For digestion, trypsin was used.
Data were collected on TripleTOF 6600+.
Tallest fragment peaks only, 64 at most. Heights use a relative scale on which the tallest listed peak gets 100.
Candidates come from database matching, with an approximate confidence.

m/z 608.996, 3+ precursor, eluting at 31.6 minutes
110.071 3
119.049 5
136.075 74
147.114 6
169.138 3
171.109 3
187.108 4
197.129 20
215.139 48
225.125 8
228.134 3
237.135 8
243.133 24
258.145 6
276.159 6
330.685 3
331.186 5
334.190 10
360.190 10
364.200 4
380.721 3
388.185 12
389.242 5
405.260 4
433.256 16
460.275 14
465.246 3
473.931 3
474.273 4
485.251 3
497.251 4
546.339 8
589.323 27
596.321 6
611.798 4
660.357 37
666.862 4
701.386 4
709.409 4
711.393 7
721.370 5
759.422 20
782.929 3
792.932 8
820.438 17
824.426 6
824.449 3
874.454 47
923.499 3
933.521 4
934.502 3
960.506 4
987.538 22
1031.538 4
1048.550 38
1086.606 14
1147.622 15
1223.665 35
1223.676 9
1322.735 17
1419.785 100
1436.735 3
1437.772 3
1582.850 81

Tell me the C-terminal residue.
Lysine (K)

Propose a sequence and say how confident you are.
1. EIYPVHVLDVAEALEK [99%]

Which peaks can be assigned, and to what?
imm. H	110.071
imm. Y	136.075
y1	147.114
internal PV	197.129
a2	215.139
b2-18	225.125
internal VH	237.135
b2	243.133
y2-18	258.145
y2	276.159
y6(2+)	330.685
internal PVH	334.190
internal YPV	360.190
b3-18	388.185
y3	389.242
internal PVHV	433.256
y4	460.275
internal HVLD	465.246
y13(3+)	473.931
internal YPVH	497.251
internal PVHVL	546.339
y5	589.323
y6	660.357
y13-18(2+)	701.386
b6-18	721.370
y7	759.422
y14-18(2+)	782.929
b7-18	820.438
y8	874.454
b8-18	933.521
y9	987.538
b9-18	1048.550
y10	1086.606
b10-18	1147.622
y11	1223.665
y12	1322.735
y13	1419.785
b13	1436.735
y14	1582.850